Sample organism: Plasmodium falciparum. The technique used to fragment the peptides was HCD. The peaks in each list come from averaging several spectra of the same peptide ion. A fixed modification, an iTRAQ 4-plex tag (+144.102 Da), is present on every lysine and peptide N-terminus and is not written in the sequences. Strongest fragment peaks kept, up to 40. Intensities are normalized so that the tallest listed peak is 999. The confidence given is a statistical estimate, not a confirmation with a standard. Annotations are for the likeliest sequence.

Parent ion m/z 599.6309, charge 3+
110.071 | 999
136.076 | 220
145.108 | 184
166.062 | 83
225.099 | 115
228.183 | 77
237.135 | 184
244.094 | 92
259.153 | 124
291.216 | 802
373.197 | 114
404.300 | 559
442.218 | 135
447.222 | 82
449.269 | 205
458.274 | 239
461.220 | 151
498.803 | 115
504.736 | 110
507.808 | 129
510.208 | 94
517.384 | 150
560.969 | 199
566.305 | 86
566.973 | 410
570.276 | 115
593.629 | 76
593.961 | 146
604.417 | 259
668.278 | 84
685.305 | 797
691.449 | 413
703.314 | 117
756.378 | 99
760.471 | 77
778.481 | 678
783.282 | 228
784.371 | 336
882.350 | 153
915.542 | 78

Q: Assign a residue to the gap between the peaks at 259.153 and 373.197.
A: The gap comes to 114.044. The residue that fits is asparagine (N), residue mass 114.043.

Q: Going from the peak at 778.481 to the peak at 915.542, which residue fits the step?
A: The two peaks differ by 137.061; this matches histidine (H), residue mass 137.059.

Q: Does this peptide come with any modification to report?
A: Yes, the peptide bears phosphorylation on S3.

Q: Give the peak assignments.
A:
291.22: y1
404.30: y2
517.38: y3
604.42: y4
691.45: y5
778.48: y6
915.54: y7
458.27: y7++
507.81: y8++
259.15: b1
373.20: b2
783.28: b5
882.35: b6
510.21: b7++
760.47: y6-H2O
449.27: y7-H2O++
498.80: y8-H2O++
442.22: b3-H3PO4
570.28: b4-H3PO4
685.31: b5-H3PO4
784.37: b6-H3PO4
461.22: b7-H3PO4++
504.74: b8-H3PO4++
566.97: p-H3PO4+++
593.63: p-H2O+++
593.96: p-NH3+++
225.10: int. HS
237.14: int. VH
244.09: int. QD
110.07: Imm-H
145.11: whole tag

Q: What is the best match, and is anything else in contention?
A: NNS[Phospho]QDVHSSSILK
Probability: 0.99

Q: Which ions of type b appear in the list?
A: b1, b2, b5, b6 and b7.

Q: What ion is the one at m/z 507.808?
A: m/z 507.808 is assigned as y8++, that is, the last 8 residues (VHSSSILK), charge 2+.

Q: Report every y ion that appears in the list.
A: y1, y2, y3, y4, y5, y6, y7 and y8.